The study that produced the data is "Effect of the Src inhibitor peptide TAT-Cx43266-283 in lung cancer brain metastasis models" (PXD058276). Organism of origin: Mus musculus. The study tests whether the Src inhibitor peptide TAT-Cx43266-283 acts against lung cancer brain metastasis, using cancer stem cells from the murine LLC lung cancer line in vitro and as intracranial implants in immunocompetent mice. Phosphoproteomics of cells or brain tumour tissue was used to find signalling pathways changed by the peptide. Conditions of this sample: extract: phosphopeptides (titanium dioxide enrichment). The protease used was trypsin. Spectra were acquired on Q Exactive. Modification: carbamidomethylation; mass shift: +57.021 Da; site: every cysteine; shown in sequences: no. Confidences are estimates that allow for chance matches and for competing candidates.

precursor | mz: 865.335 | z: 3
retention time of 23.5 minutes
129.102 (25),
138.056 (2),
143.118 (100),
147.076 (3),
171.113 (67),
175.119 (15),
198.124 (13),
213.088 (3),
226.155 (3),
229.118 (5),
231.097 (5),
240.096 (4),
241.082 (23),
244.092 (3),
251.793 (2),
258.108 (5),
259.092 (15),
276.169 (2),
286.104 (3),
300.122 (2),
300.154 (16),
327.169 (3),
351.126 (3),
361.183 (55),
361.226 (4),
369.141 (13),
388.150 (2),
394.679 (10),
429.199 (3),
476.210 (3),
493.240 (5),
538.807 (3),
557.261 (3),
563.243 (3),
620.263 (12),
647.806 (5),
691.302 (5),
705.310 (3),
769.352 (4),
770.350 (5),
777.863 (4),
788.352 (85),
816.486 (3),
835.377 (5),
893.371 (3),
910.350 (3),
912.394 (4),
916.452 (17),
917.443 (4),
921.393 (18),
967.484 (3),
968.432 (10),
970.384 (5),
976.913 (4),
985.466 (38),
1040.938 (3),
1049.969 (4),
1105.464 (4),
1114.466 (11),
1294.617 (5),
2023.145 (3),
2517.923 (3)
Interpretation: AVEEQGDDQDS[Phospho]EKS[Phospho]KPAGSDGER
Probability: 99%
Molecular formula: C95H154N30O51P2 | Explained intensity: 73% | Bond coverage: 12 of 22 | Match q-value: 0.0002 | Protein's organism: Mus musculus | Order taken from the database: A1-V2, G6-S14, G21-E22
Peak labels:
* 143.12 = a2
* 171.11 = b2
* 175.12 = y1
* 226.16 = int. KP
* 229.12 = int. VE
* 231.10 = int. EE-CO
* 240.10 = int. EQ-H2O
* 241.08 = int. EE-H2O
* 244.09 = int. DQ
* 258.11 = int. EQ
* 259.09 = int. EE
* 300.15 = b3
* 361.18 = y3
* 394.68 = y8++
* 429.20 = b4
* 476.21 = y4
* 493.24 = y10-H3PO4++
* 557.26 = b5
* 563.24 = y5
* 620.26 = y6
* 691.30 = y7
* 705.31 = y13-H3PO4++
* 770.35 = y8-H2O
* 788.35 = y8
* 916.45 = y9
* 970.38 = y18-H3PO4++
* 985.47 = y10-H3PO4